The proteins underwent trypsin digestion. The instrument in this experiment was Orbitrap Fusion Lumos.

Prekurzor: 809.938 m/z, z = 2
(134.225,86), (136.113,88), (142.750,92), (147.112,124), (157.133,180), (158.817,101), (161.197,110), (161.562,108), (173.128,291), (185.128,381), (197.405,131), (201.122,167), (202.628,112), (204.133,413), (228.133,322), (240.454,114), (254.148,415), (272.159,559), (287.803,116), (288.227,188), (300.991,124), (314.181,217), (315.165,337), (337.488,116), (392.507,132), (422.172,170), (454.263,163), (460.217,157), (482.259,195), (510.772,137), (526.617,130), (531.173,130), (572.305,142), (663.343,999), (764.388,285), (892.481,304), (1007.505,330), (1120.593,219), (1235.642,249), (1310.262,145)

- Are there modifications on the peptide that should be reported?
  No, there is none to report.

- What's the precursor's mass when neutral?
  Take the m/z, subtract 1.00728, multiply what remains by 2, and you get 1617.861 Da.

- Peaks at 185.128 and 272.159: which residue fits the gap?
  It works out to 87.031, which fits serine (S) (residue mass 87.032).

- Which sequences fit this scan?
  IASLNLDKTPSFQGK [99%]

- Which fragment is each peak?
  {"y6": 663.343, "b3": 272.159, "b3-H2O": 254.148, "y2": 204.133, "b2": 185.128, "y3-NH3": 315.165, "y9": 1007.505, "LN internal": 228.133, "y8": 892.481, "SL-CO internal": 173.128, "y7": 764.388, "y10": 1120.593, "y3-H2O": 314.181, "b5-NH3": 482.259, "a2": 157.133, "SL internal": 201.122, "PSFQ internal": 460.217, "y1": 147.112}

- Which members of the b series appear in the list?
  b2 and b3.

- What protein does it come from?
  DUF2797 domain-containing protein (Fjoh_1714, A5FJ82), residues 219 to 233.

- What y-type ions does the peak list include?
  y1, y2, y6, y7, y8, y9 and y10.